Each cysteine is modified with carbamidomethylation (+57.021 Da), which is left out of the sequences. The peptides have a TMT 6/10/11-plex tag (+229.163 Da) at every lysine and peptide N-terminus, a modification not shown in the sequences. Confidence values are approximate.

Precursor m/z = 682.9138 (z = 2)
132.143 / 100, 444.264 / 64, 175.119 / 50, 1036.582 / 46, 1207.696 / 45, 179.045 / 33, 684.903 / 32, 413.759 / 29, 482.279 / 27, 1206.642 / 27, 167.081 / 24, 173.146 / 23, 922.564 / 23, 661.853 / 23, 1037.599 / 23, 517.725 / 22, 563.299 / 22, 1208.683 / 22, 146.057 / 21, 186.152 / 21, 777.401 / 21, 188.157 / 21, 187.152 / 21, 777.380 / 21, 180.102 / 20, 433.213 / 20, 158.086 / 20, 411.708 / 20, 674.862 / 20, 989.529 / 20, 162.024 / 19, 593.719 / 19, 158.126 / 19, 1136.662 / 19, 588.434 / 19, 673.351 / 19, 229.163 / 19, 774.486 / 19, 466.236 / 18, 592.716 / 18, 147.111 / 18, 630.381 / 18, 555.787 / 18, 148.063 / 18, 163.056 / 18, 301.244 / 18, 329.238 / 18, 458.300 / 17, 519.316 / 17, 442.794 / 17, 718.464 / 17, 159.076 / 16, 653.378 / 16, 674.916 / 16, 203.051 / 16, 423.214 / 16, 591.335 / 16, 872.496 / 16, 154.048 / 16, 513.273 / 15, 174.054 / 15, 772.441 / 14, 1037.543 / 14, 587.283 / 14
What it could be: {"VDFGEVIK": "90%"}
Theoretical neutral mass: 1363.8117 Da
Error: +1.0 ppm
Cleavages seen: 4 of 7
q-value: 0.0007
Precursor neutral mass: 1363.813 Da
Residues whose order the peaks leave open: G4-E5, V6-K8
Explained peaks:
ion	m/z
a1	301.244
b1	329.238
b2	444.264
y3	588.434
b3	591.335
y5	774.486
b5	777.401
y7	1036.582

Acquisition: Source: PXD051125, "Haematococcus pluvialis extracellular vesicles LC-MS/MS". Conditions of this sample: organism: Haematococcus pluvialis; material: extracellular vesicles from culture medium; treatment: high light (350 µmol/m2/s) and sodium acetate (45 mM) stress; extract: exosome protein extraction kit, tryptic peptides; method: TMT labelling, HPLC fractionation, LC-MS/MS. Digestion: trypsin.